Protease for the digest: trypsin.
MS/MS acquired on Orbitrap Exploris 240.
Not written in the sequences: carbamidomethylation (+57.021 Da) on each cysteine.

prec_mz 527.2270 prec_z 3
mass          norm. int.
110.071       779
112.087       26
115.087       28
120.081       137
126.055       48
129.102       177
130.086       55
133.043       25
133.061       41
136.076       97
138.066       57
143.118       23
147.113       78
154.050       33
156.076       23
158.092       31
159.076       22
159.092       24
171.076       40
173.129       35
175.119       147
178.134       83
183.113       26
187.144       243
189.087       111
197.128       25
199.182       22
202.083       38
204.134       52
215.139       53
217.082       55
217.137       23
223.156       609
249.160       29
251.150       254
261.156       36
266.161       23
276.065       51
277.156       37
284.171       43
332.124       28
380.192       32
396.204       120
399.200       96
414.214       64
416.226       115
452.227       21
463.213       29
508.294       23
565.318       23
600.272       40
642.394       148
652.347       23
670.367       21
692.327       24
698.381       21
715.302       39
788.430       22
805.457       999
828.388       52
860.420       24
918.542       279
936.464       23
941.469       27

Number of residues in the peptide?
14 amino acid residues.

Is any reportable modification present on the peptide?
No, none to report.

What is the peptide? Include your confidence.
SEDCFILDHGSDGK (firm, 99%)

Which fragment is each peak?
110.071 imm. H; 120.081 imm. F; 129.102 y(1)-H2O; 130.086 y(1)-NH3; 133.043 imm. C(cam); 147.113 y(1); 189.087 a(2); 204.134 y(2); 217.082 b(2); 463.213 y(5); 600.272 y(6); 715.302 y(7); 828.388 y(8); 941.469 y(9)

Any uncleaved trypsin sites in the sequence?
None were missed.

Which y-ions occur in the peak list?
y1, y2, y5, y6, y7, y8 and y9.

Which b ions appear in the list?
b2.

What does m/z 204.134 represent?
m/z 204.134 is identified as y(2), representing the last 2 residues (GK), charge 1+.